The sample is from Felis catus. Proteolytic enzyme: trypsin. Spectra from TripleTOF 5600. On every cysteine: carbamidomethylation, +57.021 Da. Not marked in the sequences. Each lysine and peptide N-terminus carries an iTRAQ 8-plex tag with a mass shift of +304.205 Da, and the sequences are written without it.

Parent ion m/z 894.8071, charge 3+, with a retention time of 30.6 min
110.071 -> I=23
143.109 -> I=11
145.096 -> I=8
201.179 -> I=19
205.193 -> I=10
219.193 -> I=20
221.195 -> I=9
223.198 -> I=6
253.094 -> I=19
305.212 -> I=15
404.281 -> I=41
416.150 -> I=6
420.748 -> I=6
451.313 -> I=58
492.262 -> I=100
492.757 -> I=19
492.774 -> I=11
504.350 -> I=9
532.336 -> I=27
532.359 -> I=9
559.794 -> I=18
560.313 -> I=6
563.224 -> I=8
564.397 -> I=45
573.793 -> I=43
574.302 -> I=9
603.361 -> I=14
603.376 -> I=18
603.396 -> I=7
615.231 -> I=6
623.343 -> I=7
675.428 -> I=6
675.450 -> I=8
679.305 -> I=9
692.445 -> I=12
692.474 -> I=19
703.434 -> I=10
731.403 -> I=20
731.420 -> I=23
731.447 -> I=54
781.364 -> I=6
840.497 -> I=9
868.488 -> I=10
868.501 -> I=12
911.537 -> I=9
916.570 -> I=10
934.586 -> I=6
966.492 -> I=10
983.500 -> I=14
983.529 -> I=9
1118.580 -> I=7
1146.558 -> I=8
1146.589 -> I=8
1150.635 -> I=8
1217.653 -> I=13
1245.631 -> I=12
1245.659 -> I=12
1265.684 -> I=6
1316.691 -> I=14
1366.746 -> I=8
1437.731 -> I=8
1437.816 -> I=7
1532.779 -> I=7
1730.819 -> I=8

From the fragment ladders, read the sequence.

At charge 3+, a precursor m/z of 894.8071 gives a neutral mass of 2681.399 Da.

Start at 19.018 (water plus a proton) and follow the y series from the C-terminus:
y1 451.313: +432.295 = K(+304.21)
y2 564.397: +113.084 = L/I
y3 692.474: +128.077 = Q
y5 934.586: +242.112 = perhaps E + L/I, or N + Q (order unknown)
y 1265.684: +331.098 = an open gap
y 1366.746: +101.062 = T
Step from the final y ion to the whole peptide (MH+): 1315.66 = an open gap

The b ions, taken from the N-terminus, build up from a proton (1.007):
b1 404.281: +403.274 = V with the terminal +304.21
b2 532.336: +128.055 = Q
b3 603.376: +71.040 = A
b4 731.447: +128.071 = Q
b5 868.488: +137.041 = H
b6 983.529: +115.041 = D
b7 1146.589: +163.060 = Y
b8 1245.659: +99.070 = V
b9 1316.691: +71.032 = A
b11 1532.779: +216.088 = perhaps D + T, or E + S (order unknown)

Across the two ladders, b 1532.779 to the complement of y 1265.684: 115.05 = D
Across the two ladders, b 1532.779 to the complement of y 934.586: 216.05 = an open gap

The steps fix VQAQHDYVATD<gap 216.05><gap 242.112>QLK, where a mass stands for residues that they leave open. Any L could be I.

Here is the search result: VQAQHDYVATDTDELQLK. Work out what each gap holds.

- TD: calculated 216.075, observed 216.05
- EL: calculated 242.127, observed 242.112
The whole peptide comes to 2681.412 Da, against 2681.399 measured.

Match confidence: almost certain
Interpreted peaks: 110.071 is immonium H; 253.094 is int(HD); 305.212 is intact tag; 404.281 is b1; 451.313 is y1; 492.262 is b6++; 504.350 is a2; 532.336 is b2; 564.397 is y2; 573.793 is b7++; 603.376 is b3; 675.428 is y3-NH3; 692.474 is y3; 731.447 is b4; 840.497 is a5; 868.488 is b5; 916.570 is y5-H2O; 934.586 is y5; 966.492 is b6-NH3; 983.529 is b6; 1146.589 is b7; 1217.653 is a8; 1245.659 is b8; 1265.684 is y8; 1316.691 is b9; 1366.746 is y9; 1532.779 is b11; 1730.819 is b13-H2O